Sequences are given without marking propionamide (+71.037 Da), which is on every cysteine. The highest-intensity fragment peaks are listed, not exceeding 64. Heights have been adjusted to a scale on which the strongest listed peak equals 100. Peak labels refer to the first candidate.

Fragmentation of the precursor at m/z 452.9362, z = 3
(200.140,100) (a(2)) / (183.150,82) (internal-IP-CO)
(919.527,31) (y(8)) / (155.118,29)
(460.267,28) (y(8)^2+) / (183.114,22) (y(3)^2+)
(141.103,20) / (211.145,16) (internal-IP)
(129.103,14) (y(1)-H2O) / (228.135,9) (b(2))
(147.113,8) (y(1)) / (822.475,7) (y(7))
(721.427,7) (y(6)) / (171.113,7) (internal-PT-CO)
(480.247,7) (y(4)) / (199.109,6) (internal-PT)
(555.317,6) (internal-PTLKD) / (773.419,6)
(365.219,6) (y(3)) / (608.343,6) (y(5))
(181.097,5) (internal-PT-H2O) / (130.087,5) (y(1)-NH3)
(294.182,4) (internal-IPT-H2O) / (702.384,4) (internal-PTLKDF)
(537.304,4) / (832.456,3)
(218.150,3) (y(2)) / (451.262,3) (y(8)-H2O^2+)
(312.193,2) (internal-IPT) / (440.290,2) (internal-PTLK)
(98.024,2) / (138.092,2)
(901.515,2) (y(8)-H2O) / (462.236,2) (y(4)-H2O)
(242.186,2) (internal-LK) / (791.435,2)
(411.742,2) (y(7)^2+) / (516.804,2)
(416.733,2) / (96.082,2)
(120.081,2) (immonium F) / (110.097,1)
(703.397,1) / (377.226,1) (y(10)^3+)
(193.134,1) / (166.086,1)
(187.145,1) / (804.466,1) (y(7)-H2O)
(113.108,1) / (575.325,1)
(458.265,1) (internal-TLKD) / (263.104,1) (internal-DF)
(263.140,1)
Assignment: NIPIPTLKDFAK (confidence 99%)
Precursor mass error: +4.0 ppm | Bond coverage: 9 of 11 | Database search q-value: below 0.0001 | Measured neutral mass: 1355.787 Da | Stretches of unproven order: N1-I2, P3-I4

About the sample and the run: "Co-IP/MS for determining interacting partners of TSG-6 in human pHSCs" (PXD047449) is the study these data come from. The biological material was derived from Homo sapiens. Recorded for this sample: material: primary hepatic stellate cells; treatment: vehicle (PBS); time: 1 h; extract: anti-His tag co-immunoprecipitation. The digest was prepared with trypsin. Instrument and fragmentation method: Orbitrap Fusion, HCD.